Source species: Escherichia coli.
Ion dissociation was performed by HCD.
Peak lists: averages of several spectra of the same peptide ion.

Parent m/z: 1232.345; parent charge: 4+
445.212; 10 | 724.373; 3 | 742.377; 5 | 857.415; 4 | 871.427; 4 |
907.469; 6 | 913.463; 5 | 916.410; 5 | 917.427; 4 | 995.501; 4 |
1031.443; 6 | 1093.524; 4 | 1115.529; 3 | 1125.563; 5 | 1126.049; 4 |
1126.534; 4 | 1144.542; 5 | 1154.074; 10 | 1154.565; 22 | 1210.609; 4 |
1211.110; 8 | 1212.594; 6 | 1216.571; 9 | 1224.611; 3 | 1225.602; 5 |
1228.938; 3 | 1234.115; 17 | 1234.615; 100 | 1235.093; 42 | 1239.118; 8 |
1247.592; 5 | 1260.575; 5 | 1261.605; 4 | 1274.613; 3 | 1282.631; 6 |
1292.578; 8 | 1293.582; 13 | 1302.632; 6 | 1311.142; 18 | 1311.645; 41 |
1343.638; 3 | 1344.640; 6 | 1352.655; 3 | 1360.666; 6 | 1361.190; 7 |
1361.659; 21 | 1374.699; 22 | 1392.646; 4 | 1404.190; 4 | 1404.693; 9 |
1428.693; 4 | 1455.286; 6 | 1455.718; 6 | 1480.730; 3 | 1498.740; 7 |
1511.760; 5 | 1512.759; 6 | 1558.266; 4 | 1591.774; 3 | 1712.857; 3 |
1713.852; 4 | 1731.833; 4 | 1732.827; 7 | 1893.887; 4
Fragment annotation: y8 (907.47) | y10 +AD (1093.52) | y13 +PAL (1374.70) | y14 +H (1511.76) | y17^2 +SNL (913.46) | y20^2 +N(+0.98)FY (1126.05) | y21^2 +G (1154.57) | y22^2 +I (1211.11) | y25^2 +GSG (1311.65) | y26^2 +V (1361.19) | y27^2 +S (1404.69) | y29^2 +ST (1498.74) | y30^2 +W (1591.77) | y24-NH3^2 (1274.61) | y25-H2O^2 (1302.63) | y26-NH3^2 (1352.66) | y20^2 13C (1126.53) | y14 13C (1512.76)
Rank 1: MSPLPTVEN(+0.98)QFTPTTVWSTSVGSGIGN(+0.98)FYSNLHPALADNVVYAADR
How sure: fair, 65%
Competing matches: MSPLPTVEN(+0.98)QFTPTTVWSTSVGSGIGNFYSN(+0.98)LHPALADNVVYAADR - speculative, 25%
Same sequence; the site is what is uncertain.